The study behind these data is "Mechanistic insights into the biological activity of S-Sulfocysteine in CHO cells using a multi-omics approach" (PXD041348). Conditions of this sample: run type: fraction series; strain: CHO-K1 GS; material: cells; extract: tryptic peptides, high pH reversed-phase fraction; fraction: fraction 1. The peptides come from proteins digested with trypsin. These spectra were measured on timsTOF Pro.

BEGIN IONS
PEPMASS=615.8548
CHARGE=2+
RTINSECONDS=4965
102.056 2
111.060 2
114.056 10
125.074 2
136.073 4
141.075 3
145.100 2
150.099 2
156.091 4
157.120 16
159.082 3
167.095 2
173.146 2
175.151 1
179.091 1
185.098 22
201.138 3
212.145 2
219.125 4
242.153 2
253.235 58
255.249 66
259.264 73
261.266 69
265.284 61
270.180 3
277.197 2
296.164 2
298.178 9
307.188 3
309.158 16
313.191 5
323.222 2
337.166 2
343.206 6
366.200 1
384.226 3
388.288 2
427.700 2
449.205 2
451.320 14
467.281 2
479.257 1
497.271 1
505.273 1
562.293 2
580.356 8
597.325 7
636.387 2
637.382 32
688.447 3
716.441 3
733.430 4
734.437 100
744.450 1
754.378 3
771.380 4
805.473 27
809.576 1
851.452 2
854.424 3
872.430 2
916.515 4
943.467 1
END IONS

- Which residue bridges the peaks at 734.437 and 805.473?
  Observed 71.036, residue mass 71.037, matched to alanine (A).

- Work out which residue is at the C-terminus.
  The residue is lysine (K).

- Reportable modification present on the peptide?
  Yes. Present: acetylation on the N-terminus and a TMTpro tag on K9.

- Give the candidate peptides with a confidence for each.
  (ac)-AALQAPGEK(tmtpro) (prob. 99%)

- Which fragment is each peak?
  102.056 imm. E, 114.056 b1, 270.180 a3, 298.178 b3, 384.226 int. ALQA, 451.320 y1, 479.257 b5-H2O, 497.271 b5, 580.356 y2, 637.382 y3, 734.437 y4, 805.473 y5, 916.515 y6-NH3

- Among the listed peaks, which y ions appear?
  y1, y2, y3, y4 and y5.

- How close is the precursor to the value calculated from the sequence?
  m/z calculated: 615.8543. Resulting error: +0.8 ppm.

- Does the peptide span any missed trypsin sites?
  No, none.

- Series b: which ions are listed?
  b1, b3 and b5.